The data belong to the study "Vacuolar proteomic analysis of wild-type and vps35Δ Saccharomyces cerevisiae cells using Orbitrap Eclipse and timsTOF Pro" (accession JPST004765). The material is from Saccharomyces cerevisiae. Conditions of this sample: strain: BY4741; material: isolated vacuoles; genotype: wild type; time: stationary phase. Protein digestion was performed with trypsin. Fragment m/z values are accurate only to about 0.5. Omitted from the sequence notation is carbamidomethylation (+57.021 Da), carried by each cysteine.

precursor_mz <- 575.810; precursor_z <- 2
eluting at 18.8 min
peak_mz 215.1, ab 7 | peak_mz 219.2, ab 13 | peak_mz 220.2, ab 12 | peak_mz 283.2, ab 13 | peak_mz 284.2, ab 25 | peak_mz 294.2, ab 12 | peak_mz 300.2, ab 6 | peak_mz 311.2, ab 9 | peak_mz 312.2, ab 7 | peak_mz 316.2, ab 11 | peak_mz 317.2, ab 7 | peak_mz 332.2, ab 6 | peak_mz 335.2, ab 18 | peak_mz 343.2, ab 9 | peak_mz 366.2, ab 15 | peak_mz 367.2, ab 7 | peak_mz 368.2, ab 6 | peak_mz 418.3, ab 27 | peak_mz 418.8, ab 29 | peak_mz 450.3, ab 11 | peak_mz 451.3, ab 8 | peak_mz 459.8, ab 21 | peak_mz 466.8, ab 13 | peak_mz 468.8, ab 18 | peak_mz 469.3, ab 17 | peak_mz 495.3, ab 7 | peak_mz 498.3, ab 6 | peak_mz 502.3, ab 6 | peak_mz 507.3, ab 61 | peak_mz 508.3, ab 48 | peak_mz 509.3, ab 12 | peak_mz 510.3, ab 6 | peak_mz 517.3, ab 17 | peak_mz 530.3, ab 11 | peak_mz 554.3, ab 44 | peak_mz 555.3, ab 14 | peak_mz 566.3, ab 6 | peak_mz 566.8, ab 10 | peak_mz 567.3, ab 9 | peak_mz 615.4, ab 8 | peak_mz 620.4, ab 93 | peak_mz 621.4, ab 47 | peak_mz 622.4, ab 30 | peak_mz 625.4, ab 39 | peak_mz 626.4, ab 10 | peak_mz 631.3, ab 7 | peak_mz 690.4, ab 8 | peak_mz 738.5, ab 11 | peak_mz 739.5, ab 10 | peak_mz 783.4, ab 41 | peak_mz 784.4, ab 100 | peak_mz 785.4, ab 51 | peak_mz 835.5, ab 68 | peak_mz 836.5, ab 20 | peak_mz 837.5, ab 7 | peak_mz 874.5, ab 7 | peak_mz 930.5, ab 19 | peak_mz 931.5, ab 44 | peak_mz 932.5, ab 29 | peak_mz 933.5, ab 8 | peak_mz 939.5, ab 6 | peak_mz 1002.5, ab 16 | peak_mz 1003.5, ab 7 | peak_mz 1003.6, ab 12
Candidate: VDTPLAPYFK, probability 0.99
Molecular formula: C56H83N11O15; Calculated mass: 1149.6070 Da; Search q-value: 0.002; Protein's organism: Saccharomyces cerevisiae; Observed mass: 1149.605 Da; Specificity: one end was not made by the enzyme; Residues the ladder does not order: V1-D2, P7-Y8, F9-K10
What each peak is: y2 (294.2), y4 (554.3), y5 (625.4), y6 (738.5), y7 (835.5), y7(2+) (418.3), y8(2+) (468.8), b2 (215.1), b3 (316.2), a5 (498.3), prec-H2O(2+) (566.8), y4 M+1 (555.3), y5 M+1 (626.4), y7 M+1 (836.5)